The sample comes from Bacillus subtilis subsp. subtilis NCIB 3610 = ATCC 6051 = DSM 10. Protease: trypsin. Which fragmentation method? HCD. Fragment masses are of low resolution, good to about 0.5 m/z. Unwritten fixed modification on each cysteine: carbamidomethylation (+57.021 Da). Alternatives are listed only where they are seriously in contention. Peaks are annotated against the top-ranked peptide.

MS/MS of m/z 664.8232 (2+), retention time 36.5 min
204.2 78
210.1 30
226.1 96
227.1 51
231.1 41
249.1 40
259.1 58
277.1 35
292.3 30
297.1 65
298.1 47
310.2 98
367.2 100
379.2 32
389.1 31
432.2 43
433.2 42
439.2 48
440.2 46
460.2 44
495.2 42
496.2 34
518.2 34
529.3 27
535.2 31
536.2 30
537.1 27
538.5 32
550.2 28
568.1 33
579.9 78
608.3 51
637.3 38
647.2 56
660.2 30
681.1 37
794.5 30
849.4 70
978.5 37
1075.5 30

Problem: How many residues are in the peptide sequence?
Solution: The peptide is 11 residues long.

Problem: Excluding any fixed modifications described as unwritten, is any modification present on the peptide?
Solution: None to report.

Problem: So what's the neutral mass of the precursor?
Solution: Evaluating 2 × (m/z − 1.00728) gives 1327.632 Da.

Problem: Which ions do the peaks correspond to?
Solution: {"249.1": "a2", "259.1": "b2-H2O", "277.1": "b2", "310.2": "y2", "535.2": "b4", "681.1": "y6", "794.5": "y7"}

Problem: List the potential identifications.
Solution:
1. EFEELSGNIYK 99%

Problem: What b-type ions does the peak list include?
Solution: b2 and b4.

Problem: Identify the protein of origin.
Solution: Uncharacterized protein YqgT (yqgT, P54497), residues 307 to 317.

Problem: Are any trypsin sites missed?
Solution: It has none.

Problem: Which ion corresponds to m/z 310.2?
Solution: You are looking at y2 at m/z 310.2, which corresponds to the last 2 residues (YK), charge 1+.